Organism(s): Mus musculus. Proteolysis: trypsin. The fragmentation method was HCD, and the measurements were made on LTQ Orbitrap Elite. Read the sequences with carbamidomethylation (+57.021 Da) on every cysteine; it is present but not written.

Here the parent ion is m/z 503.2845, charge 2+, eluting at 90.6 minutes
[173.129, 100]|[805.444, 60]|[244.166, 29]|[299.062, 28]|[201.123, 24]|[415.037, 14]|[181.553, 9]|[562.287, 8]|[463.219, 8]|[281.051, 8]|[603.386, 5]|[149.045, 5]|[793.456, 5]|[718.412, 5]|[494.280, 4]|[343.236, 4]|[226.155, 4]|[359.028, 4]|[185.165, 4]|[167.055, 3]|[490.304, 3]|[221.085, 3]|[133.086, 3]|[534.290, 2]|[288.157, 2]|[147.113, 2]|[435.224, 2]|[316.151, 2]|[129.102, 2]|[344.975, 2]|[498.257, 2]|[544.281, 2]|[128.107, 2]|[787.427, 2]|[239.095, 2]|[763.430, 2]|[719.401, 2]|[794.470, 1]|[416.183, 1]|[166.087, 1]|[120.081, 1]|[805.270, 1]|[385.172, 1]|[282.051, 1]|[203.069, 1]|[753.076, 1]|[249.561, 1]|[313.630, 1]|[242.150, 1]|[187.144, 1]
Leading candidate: SISDLFVPK (99%)
Molecular formula: C47H76N10O14
Monoisotopic mass: 1004.5542 Da
Precursor mass error: +0.2 ppm
Explained intensity: 68%
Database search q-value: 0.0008
Protein: Rab GDP dissociation inhibitor beta (Gdi2, Q61598)
Position in protein: 382-390
Species: Mus musculus
Observed mass: 1004.554 Da
Specificity: one end was not made by the enzyme
Stretches of unproven order: S1-I2
Ion assignments:
[173.129, 100] = a2|[805.444, 60] = y7|[244.166, 29] = y2|[299.062, 28] = unassigned|[201.123, 24] = b2|[415.037, 14] = unassigned|[181.553, 9] = unassigned|[562.287, 8] = unassigned|[463.219, 8] = internal-SDLF|[281.051, 8] = unassigned|[603.386, 5] = y5|[149.045, 5] = unassigned|[793.456, 5] = unassigned|[718.412, 5] = y6|[494.280, 4] = precursor-H2O²⁺|[343.236, 4] = y3|[226.155, 4] = y2-H2O|[359.028, 4] = unassigned|[185.165, 4] = unassigned|[167.055, 3] = unassigned|[490.304, 3] = y4|[221.085, 3] = unassigned|[133.086, 3] = unassigned|[534.290, 2] = unassigned|[288.157, 2] = b3|[147.113, 2] = y1|[435.224, 2] = unassigned|[316.151, 2] = internal-ISD|[129.102, 2] = y1-H2O|[344.975, 2] = unassigned|[498.257, 2] = b5-H2O|[544.281, 2] = unassigned|[128.107, 2] = unassigned|[787.427, 2] = y7-H2O|[239.095, 2] = unassigned|[763.430, 2] = unassigned|[719.401, 2] = unassigned|[794.470, 1] = unassigned|[416.183, 1] = unassigned|[166.087, 1] = unassigned|[120.081, 1] = imm. F|[805.270, 1] = unassigned|[385.172, 1] = b4-H2O|[282.051, 1] = unassigned|[203.069, 1] = unassigned|[753.076, 1] = unassigned|[249.561, 1] = unassigned|[313.630, 1] = unassigned|[242.150, 1] = unassigned|[187.144, 1] = unassigned